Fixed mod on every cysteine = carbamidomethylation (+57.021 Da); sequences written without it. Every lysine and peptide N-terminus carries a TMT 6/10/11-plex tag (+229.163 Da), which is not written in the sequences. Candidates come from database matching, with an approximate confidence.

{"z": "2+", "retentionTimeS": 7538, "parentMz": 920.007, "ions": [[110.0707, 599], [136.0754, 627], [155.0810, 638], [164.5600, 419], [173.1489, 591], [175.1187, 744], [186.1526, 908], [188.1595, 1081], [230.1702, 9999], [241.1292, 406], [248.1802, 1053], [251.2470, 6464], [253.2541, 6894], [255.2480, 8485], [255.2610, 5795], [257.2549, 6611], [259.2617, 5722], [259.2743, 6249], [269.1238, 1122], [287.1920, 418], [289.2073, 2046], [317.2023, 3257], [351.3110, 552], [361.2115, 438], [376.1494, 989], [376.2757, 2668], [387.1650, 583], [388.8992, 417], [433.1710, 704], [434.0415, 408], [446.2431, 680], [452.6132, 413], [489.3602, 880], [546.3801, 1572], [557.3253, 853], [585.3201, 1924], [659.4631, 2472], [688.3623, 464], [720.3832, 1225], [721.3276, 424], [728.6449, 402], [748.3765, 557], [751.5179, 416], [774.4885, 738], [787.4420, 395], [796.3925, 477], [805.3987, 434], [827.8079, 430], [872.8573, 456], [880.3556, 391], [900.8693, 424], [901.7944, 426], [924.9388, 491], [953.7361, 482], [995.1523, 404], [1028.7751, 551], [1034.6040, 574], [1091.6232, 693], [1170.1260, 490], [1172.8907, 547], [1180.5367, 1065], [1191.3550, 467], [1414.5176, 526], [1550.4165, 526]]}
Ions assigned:
376.2757,y1
489.3602,y2
546.3801,y3
659.4631,y4
774.4885,y5
1034.6040,y7
1091.6232,y8
317.2023,b1
585.3201,b4
748.3765,b5
805.3987,b6
1180.5367,b9
289.2073,a1
557.3253,a4
720.3832,a5
136.0754,immonium Y
230.1702,tag ion
Possible peptides:
- SPGNYGPYDLGIK (0.99)
PTMs: only the fixed ones
Chemical formula: C79[13C]8H133N17[15N]2O24
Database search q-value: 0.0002
Observed mass: 1837.999 Da
Order taken from the database: P2-N4, P7-Y8

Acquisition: Origin (species): Mytilus galloprovincialis. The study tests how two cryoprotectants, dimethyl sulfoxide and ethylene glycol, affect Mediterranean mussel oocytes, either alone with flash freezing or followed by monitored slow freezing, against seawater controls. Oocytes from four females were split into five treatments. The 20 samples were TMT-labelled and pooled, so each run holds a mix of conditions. Sample conditions: material: oocytes; multiplexed conditions: seawater control, DMSO 1.5 M, ethylene glycol 1.5 M, each cryoprotectant with flash freezing or monitored slow freezing; fraction: 5. Proteins were cut into peptides with trypsin. Spectra were acquired on LTQ Orbitrap Elite.